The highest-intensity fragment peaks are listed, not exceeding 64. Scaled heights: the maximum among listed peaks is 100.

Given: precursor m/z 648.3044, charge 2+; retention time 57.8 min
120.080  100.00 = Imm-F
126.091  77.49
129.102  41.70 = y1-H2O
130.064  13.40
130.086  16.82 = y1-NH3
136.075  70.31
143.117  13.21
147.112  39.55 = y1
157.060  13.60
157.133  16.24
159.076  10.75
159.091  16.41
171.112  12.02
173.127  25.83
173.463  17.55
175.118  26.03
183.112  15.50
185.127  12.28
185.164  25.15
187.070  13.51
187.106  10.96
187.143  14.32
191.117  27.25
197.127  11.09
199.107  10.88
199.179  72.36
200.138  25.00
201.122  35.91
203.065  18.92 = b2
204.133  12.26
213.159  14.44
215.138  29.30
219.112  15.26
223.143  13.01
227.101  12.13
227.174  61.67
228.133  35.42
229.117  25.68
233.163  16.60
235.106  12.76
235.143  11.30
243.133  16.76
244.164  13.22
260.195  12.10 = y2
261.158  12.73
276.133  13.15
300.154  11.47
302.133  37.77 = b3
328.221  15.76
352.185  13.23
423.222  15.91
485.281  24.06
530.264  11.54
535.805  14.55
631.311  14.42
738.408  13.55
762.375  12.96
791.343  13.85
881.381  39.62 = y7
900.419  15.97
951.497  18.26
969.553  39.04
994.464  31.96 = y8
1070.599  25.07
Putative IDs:
- SDVLDDFDEIK 99%
Explained intensity: 23%; Cleavages seen: 5 of 10; Observed mass: 1294.594 Da; Residues the ladder does not order: S1-D2, D5-E9

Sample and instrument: Recorded for this sample: organism: mouse gut microbiome with Escherichia coli spike-in; material: feces peptides spiked with E. coli peptides; treatment: 13C-labeled E. coli peptide spike-in; dose: 50 atom% 13C. The protease used was trypsin. Spectra were recorded on Orbitrap Fusion using HCD fragmentation.